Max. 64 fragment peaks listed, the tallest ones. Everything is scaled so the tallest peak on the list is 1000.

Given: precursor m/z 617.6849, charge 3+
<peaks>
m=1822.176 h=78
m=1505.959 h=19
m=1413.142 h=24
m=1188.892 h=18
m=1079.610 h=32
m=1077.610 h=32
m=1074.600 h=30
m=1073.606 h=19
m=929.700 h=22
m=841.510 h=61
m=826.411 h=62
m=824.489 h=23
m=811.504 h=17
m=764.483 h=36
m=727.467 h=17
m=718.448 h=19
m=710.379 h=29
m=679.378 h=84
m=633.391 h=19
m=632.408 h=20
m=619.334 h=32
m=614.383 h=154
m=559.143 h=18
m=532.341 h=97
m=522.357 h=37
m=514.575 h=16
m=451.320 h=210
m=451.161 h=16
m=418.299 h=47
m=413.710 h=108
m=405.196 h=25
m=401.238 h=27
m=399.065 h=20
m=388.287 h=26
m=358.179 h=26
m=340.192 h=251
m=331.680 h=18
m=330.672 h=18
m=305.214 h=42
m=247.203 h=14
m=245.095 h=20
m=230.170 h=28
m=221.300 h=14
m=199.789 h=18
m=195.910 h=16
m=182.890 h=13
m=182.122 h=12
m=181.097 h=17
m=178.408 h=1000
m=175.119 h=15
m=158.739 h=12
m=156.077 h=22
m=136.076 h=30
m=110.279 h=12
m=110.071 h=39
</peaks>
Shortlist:
#1 [TMTpro]-INM[Oxidation]M[Oxidation]LANLYK[TMTpro] (0.99)
PTMs: a TMTpro tag on the N-terminus, oxidation on M3, oxidation on M4 and a TMTpro tag on K10
Molecular formula: C70[13C]14H141N15[15N]4O22S2
Calculated mass: 1850.0291 Da
Share of listed intensity explained: 26%
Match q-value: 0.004
Organism: Homo sapiens
Neutral mass: 1850.033 Da
Order not shown by the fragments: L5-A6
Fragment assignments: y1 at 451.320; y2 at 614.383; y3 at 727.467; y4 at 841.510; b1 at 418.299; b2 at 532.341; b3 at 679.378; b4 at 826.411; y4-NH3 at 824.489; Y immonium at 136.076; cleaved tag at 305.214

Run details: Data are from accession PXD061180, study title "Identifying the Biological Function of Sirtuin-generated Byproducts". The specimen is from Homo sapiens. Sample conditions: strain: HCT116; material: cell lysate; extract: soluble fraction after 48-58 °C heat gradient; multiplexed treatments: water control, O-acetyl-ADP-ribose, ADP-ribose, nicotinamide, NAD, AMP (1 mM each). Protease used: trypsin. Acquisition details: instrument Orbitrap Fusion Lumos, fragmentation HCD.